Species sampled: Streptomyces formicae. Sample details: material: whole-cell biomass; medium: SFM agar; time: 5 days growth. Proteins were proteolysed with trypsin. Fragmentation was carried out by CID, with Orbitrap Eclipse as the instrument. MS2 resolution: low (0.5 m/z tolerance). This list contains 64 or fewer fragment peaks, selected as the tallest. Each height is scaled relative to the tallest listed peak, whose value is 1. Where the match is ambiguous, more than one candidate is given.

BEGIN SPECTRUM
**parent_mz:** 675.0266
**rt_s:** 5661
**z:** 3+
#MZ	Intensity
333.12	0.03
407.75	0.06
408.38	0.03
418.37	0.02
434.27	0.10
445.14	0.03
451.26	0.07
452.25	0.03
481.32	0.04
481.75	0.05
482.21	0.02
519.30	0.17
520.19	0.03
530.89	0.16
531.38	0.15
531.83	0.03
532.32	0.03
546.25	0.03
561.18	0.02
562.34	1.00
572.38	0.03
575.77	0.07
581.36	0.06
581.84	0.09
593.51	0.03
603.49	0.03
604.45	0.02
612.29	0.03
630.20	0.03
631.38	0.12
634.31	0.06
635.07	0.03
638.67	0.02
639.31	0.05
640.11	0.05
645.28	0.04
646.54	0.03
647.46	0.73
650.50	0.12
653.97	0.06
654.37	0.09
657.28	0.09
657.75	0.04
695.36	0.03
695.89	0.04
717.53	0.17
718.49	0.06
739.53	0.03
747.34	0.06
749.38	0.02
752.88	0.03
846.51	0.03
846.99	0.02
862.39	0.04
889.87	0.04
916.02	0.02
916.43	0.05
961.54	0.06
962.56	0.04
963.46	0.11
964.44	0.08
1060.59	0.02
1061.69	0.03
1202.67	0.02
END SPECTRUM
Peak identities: 333.12 is y3; 519.30 is y5; 634.31 is y6; 747.34 is y7; 862.39 is y8; 963.46 is y9; 653.97 is y12++; 418.37 is b1; 717.53 is b4; 961.54 is b6; 1060.59 is b7; 530.89 is b7++; 581.84 is b8++; 520.19 is y5 isotope; 718.49 is b4 isotope; 962.56 is b6 isotope; 964.44 is y9 isotope
Sequence: [TMTpro]-IALDPFVTDLDGESAR
Assignment confidence: fairly high, 90%
Modifications: a TMTpro tag on the N-terminus
Formula: C83[13C]7H144N20[15N]2O30
Backbone bonds with an ion: 9 of 15
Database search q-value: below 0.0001
Measured neutral mass: 2022.058 Da
Order taken from the database: A2-D4, P5-F6, G12-E13, S14-R16